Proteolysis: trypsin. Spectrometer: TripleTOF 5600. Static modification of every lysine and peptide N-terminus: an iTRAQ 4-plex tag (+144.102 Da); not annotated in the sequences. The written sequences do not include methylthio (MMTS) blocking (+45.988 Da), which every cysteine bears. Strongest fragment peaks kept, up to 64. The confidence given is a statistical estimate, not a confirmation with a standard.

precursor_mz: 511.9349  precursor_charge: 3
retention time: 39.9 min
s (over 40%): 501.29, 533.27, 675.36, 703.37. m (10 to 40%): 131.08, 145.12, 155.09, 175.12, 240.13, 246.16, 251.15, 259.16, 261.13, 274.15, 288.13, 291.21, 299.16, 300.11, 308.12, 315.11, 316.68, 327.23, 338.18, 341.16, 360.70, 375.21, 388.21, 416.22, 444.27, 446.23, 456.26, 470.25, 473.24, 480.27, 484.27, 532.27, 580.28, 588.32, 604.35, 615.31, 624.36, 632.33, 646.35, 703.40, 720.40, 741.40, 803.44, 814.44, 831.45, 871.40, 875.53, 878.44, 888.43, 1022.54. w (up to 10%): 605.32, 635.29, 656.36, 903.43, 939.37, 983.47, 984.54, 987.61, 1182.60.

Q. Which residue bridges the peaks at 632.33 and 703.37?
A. The step is 71.04; alanine (A) has residue mass 71.04 and matches it.

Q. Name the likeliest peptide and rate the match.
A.
#1 RAEMAQGLSAEAR, confident

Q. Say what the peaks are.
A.
  446.23 y4
  533.27 y5
  646.35 y6
  831.45 y8
  501.29 b3
  251.15 b3 2+
  632.33 b4
  703.37 b5
  416.22 b6 2+
  888.43 b7
  484.27 b3-NH3
  615.31 b4-NH3
  871.40 b7-NH3

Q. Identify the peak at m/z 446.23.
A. The signal at m/z 446.23 corresponds to y4, namely the last 4 residues (AEAR), charge 1+.

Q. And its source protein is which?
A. Peptide methionine sulfoxide reductase MsrB (msrB, A0A2W1K3V7), residues 18 to 30.